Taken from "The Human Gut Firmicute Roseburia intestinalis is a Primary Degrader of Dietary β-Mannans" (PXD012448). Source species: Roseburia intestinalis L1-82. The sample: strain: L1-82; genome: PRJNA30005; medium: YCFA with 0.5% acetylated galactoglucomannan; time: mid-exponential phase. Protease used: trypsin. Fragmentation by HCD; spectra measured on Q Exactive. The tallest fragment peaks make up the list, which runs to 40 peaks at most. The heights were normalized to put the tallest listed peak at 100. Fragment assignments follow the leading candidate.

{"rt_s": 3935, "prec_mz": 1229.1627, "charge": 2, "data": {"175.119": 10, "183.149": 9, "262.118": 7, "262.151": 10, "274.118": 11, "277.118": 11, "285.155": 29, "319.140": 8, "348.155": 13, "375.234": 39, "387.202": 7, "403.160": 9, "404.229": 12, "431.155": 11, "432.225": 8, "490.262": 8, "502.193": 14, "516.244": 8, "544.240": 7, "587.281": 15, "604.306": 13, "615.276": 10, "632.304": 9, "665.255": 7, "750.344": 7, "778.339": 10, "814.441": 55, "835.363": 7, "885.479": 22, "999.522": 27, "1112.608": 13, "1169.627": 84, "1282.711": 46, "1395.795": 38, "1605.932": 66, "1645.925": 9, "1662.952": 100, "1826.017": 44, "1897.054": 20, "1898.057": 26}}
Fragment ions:
mz,ion
175.119,y1
262.118,int NF
262.151,y2
277.118,int FE
285.155,b3
319.140,int GNF
348.155,int FEA
375.234,y3
404.229,a4
432.225,b4
490.262,y4
544.240,b5-NH3
587.281,y5-NH3
604.306,y5
615.276,b6-NH3
632.304,b6
778.339,b7-NH3
814.441,y7
835.363,b8-NH3
885.479,y8
999.522,y9
1112.608,y10
1169.627,y11
1282.711,y12
1395.795,y13
1605.932,y15
1645.925,y16-NH3
1662.952,y16
1826.017,y17
1897.054,y18
1898.057,y18 iso1
First choice: LGNFEAYGPILLGLNAPINDLSR [high]
Modifications: none; Formula: C112H177N29O33; Theoretical neutral mass: 2456.3064 Da; Share of listed intensity explained: 90%; Bonds covered: 18 of 22; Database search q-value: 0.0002; Protein match: Phosphate acetyltransferase (pta, C7GFE6); Position in protein: 306-328; Precursor neutral mass: 2456.311 Da